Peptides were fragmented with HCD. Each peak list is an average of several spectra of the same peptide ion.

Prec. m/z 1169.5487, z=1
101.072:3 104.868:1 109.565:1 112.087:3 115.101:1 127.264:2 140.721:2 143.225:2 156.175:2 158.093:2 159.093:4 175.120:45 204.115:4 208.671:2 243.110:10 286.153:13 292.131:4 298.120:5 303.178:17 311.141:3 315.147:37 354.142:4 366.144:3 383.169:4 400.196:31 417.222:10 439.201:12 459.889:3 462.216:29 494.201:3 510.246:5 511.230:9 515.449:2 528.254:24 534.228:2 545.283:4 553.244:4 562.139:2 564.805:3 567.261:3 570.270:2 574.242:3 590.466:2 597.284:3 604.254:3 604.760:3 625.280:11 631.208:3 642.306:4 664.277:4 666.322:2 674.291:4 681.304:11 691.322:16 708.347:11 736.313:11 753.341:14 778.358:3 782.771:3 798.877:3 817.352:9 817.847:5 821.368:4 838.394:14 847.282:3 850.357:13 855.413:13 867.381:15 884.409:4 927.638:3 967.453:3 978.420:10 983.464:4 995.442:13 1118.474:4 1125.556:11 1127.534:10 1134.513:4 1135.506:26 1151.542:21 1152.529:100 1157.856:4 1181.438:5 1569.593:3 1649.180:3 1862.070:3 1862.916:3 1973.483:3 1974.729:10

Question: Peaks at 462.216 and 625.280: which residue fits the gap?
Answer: The gap equals 163.064 and corresponds to tyrosine (Y), which has a residue mass of 163.063.

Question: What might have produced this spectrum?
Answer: {"WQFYQNQR": 0.99}

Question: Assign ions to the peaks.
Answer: 101.072 imm Q | 112.087 imm R-NH3 | 159.093 imm W | 175.120 y(1) | 243.110 internal QN | 292.131 internal YQ | 303.178 y(2) | 311.141 internal FY | 315.147 b(2) | 417.222 y(3) | 439.201 internal QFY | 462.216 b(3) | 528.254 y(4)-NH3 | 534.228 internal YQNQ | 545.283 y(4) | 553.244 internal FYQN | 567.261 internal QFYQ | 597.284 a(4) | 625.280 b(4) | 691.322 y(5)-NH3 | 708.347 y(5) | 736.313 b(5)-NH3 | 753.341 b(5) | 838.394 y(6)-NH3 | 850.357 b(6)-NH3 | 855.413 y(6) | 867.381 b(6) | 967.453 a(7) | 978.420 b(7)-NH3 | 995.442 b(7) | 1151.542 p-H2O | 1152.529 p-NH3

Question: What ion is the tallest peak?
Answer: The ion at m/z 1152.529 is p-NH3, corresponding to the whole peptide after loss of ammonia.

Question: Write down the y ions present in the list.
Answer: y1, y2, y3, y4, y5 and y6.